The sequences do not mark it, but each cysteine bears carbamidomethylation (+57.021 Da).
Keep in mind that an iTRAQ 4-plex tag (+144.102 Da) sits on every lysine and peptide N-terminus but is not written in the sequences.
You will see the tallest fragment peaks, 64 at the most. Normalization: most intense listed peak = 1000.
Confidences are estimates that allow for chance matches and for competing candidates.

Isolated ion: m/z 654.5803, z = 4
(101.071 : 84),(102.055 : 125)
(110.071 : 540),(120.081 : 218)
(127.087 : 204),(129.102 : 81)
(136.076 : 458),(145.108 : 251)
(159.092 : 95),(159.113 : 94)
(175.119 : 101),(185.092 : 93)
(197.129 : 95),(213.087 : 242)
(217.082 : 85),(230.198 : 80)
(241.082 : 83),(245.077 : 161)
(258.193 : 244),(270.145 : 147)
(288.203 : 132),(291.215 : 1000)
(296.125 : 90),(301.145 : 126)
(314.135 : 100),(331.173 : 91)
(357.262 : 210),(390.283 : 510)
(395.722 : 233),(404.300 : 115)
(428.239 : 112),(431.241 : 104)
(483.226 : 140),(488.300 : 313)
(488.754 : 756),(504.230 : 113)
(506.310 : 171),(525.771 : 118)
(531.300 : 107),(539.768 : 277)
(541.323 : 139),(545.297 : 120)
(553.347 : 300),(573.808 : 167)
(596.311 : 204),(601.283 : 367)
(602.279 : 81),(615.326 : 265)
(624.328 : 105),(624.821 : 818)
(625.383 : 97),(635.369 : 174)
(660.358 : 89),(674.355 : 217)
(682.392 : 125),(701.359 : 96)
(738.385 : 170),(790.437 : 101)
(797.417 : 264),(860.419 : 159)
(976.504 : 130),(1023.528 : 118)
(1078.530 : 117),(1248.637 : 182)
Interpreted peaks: 291.215 (y1) | 624.821 (b10++) | 390.283 (y2) | 136.076 (imm. Y) | 553.347 (y3) | 539.768 (b8++) | 797.417 (y5) | 145.108 (cleaved tag) | 674.355 (b11++) | 596.311 (b9++) | 1248.637 (b10) | 738.385 (b12++) | 860.419 (b14++) | 483.226 (b7++) | 682.392 (y4) | 102.055 (imm. E) | 1078.530 (b8) | 331.173 (b2) | 101.071 (imm. Q)
Best candidate: ADYDREALLGVQEDVDEYVK
Estimated probability: 99%
PTMs: only the fixed ones | Elemental formula: C109[13C]6H179N27[15N]2O40 | Theoretical neutral mass: 2614.3006 Da | Matched intensity: 43% | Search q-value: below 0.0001 | Source protein: Reticulocalbin-2 (Rcn2, Q8BP92) | Residues: 40-59 | Species: Mus musculus | Stretches of unproven order: A1-D2, Y3-A7, E13-D14

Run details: The biological material was derived from Mus musculus. Experimental condition: material: sperm; itraq mix: Cmtm4 knockout and wild type. For digestion, trypsin was used. Run on Q Exactive.